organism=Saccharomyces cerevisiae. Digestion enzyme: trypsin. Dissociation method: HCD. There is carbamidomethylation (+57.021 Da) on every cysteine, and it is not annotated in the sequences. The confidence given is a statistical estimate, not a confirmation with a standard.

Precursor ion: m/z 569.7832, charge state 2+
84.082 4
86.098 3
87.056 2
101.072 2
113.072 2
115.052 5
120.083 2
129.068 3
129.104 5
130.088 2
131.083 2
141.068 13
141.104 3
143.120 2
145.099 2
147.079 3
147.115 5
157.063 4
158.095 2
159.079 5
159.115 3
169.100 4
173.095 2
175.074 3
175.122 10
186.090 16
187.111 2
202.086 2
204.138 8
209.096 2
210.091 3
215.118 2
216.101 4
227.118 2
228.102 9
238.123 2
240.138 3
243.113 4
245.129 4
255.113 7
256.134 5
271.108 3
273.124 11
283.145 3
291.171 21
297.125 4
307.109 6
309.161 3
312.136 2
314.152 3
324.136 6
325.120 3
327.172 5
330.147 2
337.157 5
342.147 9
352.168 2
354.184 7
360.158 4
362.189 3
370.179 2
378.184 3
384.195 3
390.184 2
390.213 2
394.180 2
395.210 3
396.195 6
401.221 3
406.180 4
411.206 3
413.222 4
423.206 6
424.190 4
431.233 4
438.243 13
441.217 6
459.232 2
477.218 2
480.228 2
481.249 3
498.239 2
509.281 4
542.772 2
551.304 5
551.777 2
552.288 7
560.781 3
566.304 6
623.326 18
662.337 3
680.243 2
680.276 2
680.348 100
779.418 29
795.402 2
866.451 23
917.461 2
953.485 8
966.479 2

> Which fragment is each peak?
y1 +K	147.115
y2 +G	204.138
y3 +S	291.171
y4 +F	438.243
y5 +A	509.281
y6 +G	566.304
y7 +G	623.326
y8 +G	680.348
y9 +V	779.418
y9(2+)	390.213
y10 +S	866.451
y11 +S	953.485
b2 +GG	115.052
b3 +A	186.090
b4 +S	273.124
b5 +S	360.158
b6 +V	459.232
y1-H2O	129.104
y1-NH3	130.088
y2-NH3	187.111
y8-H2O	662.337
b4-H2O	255.113
b5-H2O	342.147
b6-H2O	441.217
b7-H2O	498.239
a2	87.056
a3	158.095
a4	245.129
a6	431.233
p-H2O(2+)	560.781
internal-GA-CO	101.072
internal-GA	129.068
internal-AS-CO	131.083
internal-AS-H2O	141.068
internal-SS-CO	147.079
internal-SS-H2O	157.063
internal-AS	159.079
internal-SS	175.074
internal-GAS	216.101
internal-GGGA	243.113
immonium K-NH3	84.082
immonium F	120.083

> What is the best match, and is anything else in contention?
GGASSVGGGAFSGK (prob. 99%)

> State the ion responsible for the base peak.
mz=680.348; ion=y8; description=the last 8 residues (GGGAFSGK), charge 1+